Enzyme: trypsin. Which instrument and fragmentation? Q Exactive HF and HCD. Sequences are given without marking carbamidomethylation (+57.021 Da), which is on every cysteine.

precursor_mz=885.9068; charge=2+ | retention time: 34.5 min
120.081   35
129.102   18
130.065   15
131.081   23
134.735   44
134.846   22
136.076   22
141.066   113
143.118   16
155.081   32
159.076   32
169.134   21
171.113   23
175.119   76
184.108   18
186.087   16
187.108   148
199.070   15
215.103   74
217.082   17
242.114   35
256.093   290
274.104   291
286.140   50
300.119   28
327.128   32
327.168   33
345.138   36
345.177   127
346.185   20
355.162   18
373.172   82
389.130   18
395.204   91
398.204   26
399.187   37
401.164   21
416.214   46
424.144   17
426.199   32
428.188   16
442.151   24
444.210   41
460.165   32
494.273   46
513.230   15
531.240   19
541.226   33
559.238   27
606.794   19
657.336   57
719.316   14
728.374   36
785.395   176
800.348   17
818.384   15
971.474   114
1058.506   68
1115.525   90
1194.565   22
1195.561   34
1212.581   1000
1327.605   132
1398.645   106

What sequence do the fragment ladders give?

A neutral mass of 1769.799 Da follows from the precursor at m/z 885.9068 with charge 2+.

The y series goes from the C-terminus, and its starting value is water plus a proton (19.018):
y1 175.119: +156.101 = R
y3 395.204: +220.085 = possibly G + Y
y4 494.273: +99.069 = V
y5 657.336: +163.063 = Y
y6 728.374: +71.038 = A
y7 785.395: +57.021 = G
y8 971.474: +186.079 = W
y9 1058.506: +87.032 = S
y10 1115.525: +57.019 = G
y11 1212.581: +97.056 = P
y12 1327.605: +115.024 = D
y13 1398.645: +71.040 = A
Last y ion to whole peptide (MH+): 372.16 = a gap consistent with W + W

b ladder from the N-terminus, baseline proton = 1.007:
b2 159.076: +158.069 = possibly A + S, or G + T
b3 274.104: +115.028 = D
b4 373.172: +99.068 = V
b5 444.210: +71.038 = A
b6 559.238: +115.028 = D
b(n) 800.348: +241.110 = a gap that this step does not resolve

So far the sequence reads {158.069}DVADPGSWGAYV{220.085}R, with masses in place of the unread parts.

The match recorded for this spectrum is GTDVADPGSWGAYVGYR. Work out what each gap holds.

158.069 Da is GT, whose residues add up to 158.069.
220.085 Da is GY, whose residues add up to 220.085.
Its calculated mass is 1769.801 Da, and the precursor gives 1769.799.

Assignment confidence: secure, 99%
Fragment annotation: 131.081: a2 | 136.076: Imm-Y | 141.066: b2-H2O | 143.118: int. VA-CO | 155.081: int. PG | 159.076: b2 | 171.113: int. VA | 175.119: y1 | 187.108: int. DV-CO | 199.070: int. TD-H2O | 215.103: int. DV | 217.082: int. TD | 242.114: int. PGS | 256.093: b3-H2O | 274.104: b3 | 286.140: int. DVA | 345.177: a4 | 355.162: b4-H2O | 373.172: b4 | 395.204: y3 | 401.164: int. DVAD | 416.214: a5 | 426.199: b5-H2O | 444.210: b5 | 494.273: y4 | 531.240: a6 | 541.226: b6-H2O | 559.238: b6 | 606.794: y11 2+ | 657.336: y5 | 728.374: y6 | 785.395: y7 | 800.348: b9 | 971.474: y8 | 1058.506: y9 | 1115.525: y10 | 1194.565: y11-H2O | 1195.561: y11-NH3 | 1212.581: y11 | 1327.605: y12 | 1398.645: y13